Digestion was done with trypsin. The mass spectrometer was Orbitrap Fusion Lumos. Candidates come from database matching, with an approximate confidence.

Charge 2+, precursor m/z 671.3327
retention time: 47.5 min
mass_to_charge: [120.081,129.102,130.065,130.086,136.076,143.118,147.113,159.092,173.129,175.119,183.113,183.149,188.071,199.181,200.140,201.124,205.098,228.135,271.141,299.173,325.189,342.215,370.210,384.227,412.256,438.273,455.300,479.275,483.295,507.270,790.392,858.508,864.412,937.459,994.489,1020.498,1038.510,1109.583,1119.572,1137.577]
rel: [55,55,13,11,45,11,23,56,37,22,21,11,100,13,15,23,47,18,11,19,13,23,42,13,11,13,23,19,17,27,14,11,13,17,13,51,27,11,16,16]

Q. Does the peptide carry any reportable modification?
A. No, nothing to report.

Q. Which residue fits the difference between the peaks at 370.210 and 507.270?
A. Gap: 137.060 | Match: histidine (H) | Residue mass: 137.059

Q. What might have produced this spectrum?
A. GVVNHPGEFTVW (98%)

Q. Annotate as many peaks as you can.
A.
120.081 imm F
129.102 a2
159.092 imm W
173.129 internal-TV-CO
183.113 internal-TV-H2O
201.124 internal-TV
205.098 y1
342.215 a4
370.210 b4
479.275 a5
507.270 b5
790.392 b8
937.459 b9
1020.498 b10-H2O
1038.510 b10
1109.583 a11
1119.572 b11-H2O
1137.577 b11

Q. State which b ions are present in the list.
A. b4, b5, b8, b9, b10 and b11.

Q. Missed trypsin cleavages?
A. Missed sites: 0.